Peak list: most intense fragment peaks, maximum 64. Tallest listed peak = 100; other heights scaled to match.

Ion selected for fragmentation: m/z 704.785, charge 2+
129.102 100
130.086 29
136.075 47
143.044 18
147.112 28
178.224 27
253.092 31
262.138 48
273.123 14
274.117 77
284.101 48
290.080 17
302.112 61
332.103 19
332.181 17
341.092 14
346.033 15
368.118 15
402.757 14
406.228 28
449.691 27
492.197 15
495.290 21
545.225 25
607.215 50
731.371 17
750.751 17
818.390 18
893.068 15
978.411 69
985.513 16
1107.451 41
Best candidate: DWEC(+57.02)YC(+57.02)GKYK
Match confidence: 99%
Other contenders: none
Intensity explained: 56%
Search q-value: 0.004
Protein's organism: Mycolicibacterium smegmatis
Observed mass: 1407.555 Da
What each peak is: y1-H2O = 129.102 | a2 = 274.117 | y7 = 978.411 | b2 = 302.112 | b2-H2O = 284.101 | immonium Y = 136.075 | y8 = 1107.451 | y1-NH3 = 130.086 | y1 = 147.112 | y8-H2O++ = 545.225 | y4 = 495.290 | int. EC(+57.02) = 290.080

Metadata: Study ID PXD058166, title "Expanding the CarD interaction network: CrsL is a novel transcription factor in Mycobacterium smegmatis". Sample source (organism): Mycolicibacterium smegmatis. Conditions of this sample: material: cells; genotype: CarD-FLAG; treatment: anhydrotetracycline induction; dose: 1 ng/mL anhydrotetracycline; time: stationary phase (24 h); medium: Middlebrook 7H9 with 0.2% glycerol and 0.05% Tween 80; extract: anti-FLAG immunoprecipitation eluate. Proteins were digested with trypsin. Spectra were acquired by HCD fragmentation; the instrument was Orbitrap Fusion Lumos.